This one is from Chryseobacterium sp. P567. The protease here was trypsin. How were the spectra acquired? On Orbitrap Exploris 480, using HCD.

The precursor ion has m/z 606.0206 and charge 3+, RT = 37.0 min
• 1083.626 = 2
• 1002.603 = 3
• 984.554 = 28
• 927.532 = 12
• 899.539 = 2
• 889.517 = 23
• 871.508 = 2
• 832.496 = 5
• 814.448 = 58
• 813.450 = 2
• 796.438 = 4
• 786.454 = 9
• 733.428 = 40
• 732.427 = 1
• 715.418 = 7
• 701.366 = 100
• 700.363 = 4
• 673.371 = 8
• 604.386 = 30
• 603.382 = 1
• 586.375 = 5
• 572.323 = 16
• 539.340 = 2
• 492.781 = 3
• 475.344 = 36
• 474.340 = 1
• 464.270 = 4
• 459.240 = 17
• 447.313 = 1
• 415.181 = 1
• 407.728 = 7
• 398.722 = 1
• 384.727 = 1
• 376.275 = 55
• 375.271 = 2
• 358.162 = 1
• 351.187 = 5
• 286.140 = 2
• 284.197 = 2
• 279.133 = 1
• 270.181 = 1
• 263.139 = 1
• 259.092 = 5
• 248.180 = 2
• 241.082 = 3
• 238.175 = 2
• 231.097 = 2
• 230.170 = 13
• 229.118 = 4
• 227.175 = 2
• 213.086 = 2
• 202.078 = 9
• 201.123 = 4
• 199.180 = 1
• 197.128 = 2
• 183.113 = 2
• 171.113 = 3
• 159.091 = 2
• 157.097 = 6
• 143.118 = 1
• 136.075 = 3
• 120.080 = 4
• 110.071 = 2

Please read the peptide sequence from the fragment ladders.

The precursor ion at m/z 606.0206 carries charge 3+, so its neutral mass is 1815.040 Da.

Here is the y series, read from the C-terminus and starting from water plus a proton (19.018):
y1 376.275: +357.257 = K(+229.16)
y2 475.344: +99.069 = V
y3 604.386: +129.042 = E
y4 733.428: +129.042 = E
y5 832.496: +99.068 = V
y6 889.517: +57.021 = G
y7 1002.603: +113.086 = L/I
Step from the final y ion to the whole peptide (MH+): 813.44 = an unread stretch

The b series is read from the N-terminus and starts from a proton (1.007):
b? 459.240: +458.233 = possibly D + N, after taking off the terminal +229.16
b? 572.323: +113.083 = L/I
b? 701.366: +129.043 = E
b? 814.448: +113.082 = L/I
b? 927.532: +113.084 = L/I
b? 984.554: +57.022 = G
b? 1083.626: +99.072 = V

From these steps alone: <458.233>LELLGVEEVK(+229.16). Leu and Ile weigh the same, so both are written L.

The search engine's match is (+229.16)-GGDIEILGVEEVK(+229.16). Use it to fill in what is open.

- (+229.16)-GGD: calculated 458.233, observed 458.233
Peptide mass: 1815.040 Da (calculated).

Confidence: near certain
Peak annotations:
m/z 143.12: internal-LG-CO
m/z 157.10: internal-GV
m/z 171.11: internal-LG
m/z 199.18: internal-IL-CO
m/z 201.12: internal-DI-CO
m/z 227.18: internal-IL
m/z 229.12: internal-DI
m/z 230.17: intact tag
m/z 231.10: internal-EE-CO
m/z 238.18: y(2)^2+
m/z 241.08: internal-EE-H2O
m/z 259.09: internal-EE
m/z 270.18: internal-LGV
m/z 284.20: internal-ILG
m/z 286.14: internal-GDI
m/z 358.16: internal-DIE
m/z 376.28: y(1)
m/z 415.18: internal-GDIE
m/z 459.24: b(3)
m/z 475.34: y(2)
m/z 572.32: b(4)
m/z 586.38: y(3)-H2O
m/z 604.39: y(3)
m/z 673.37: a(5)
m/z 701.37: b(5)
m/z 715.42: y(4)-H2O
m/z 733.43: y(4)
m/z 786.45: a(6)
m/z 796.44: b(6)-H2O
m/z 814.45: b(6)
m/z 832.50: y(5)
m/z 871.51: y(6)-H2O
m/z 889.52: y(6)
m/z 899.54: a(7)
m/z 927.53: b(7)
m/z 984.55: b(8)
m/z 1002.60: y(7)
m/z 1083.63: b(9)